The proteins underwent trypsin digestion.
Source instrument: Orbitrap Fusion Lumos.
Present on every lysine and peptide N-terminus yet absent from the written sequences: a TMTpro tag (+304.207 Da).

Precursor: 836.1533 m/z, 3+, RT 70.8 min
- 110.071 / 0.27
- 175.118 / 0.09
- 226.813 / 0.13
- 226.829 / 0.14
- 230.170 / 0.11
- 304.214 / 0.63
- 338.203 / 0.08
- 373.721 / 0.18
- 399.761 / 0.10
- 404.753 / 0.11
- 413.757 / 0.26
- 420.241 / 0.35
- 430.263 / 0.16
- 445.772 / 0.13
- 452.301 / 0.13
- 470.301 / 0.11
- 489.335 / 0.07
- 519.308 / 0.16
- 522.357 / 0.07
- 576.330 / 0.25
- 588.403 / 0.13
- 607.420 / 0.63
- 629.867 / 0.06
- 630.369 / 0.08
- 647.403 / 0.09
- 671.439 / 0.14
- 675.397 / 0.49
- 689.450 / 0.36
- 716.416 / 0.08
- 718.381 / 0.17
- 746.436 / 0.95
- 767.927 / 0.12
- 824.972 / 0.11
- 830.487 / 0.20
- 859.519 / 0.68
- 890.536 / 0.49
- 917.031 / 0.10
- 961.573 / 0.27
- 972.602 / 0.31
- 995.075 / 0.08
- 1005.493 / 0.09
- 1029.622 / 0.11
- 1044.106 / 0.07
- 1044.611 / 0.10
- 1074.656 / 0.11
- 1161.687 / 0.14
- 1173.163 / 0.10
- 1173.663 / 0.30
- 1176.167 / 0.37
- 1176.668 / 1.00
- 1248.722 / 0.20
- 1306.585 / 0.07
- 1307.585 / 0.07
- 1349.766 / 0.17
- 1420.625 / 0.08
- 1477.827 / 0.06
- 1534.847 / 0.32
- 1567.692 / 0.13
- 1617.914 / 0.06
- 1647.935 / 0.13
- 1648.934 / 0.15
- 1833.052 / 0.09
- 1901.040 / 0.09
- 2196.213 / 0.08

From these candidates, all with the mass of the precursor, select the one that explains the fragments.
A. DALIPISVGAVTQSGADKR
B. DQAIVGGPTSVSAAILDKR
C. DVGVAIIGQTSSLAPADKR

DVGVAIIGQTSSLAPADKR (C).

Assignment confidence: 0.99
Peaks accounted for: y1 at 175.118, y2 at 607.420, y2++ at 304.214, y5 at 890.536, y5++ at 445.772, y6 at 961.573, y7 at 1074.656, y8 at 1161.687, y9 at 1248.722, y10 at 1349.766, y11 at 1477.827, y12 at 1534.847, y12++ at 767.927, y13 at 1647.935, y18++ at 1044.106, b1 at 420.241, b2 at 519.308, b3 at 576.330, b4 at 675.397, b5 at 746.436, b6 at 859.519, b7 at 972.602, b8 at 1029.622, a4 at 647.403, y18++ 13C at 1044.611, y13 13C at 1648.934
Another precursor seems to contribute: ALVTHLFNGEDATDSQGISAR (3+), giving b2 at 489.335, b3 at 588.403, b4 at 689.450, y7 at 718.381, y10 at 1005.493, y13 at 1306.585, y14 at 1420.625, y15 at 1567.692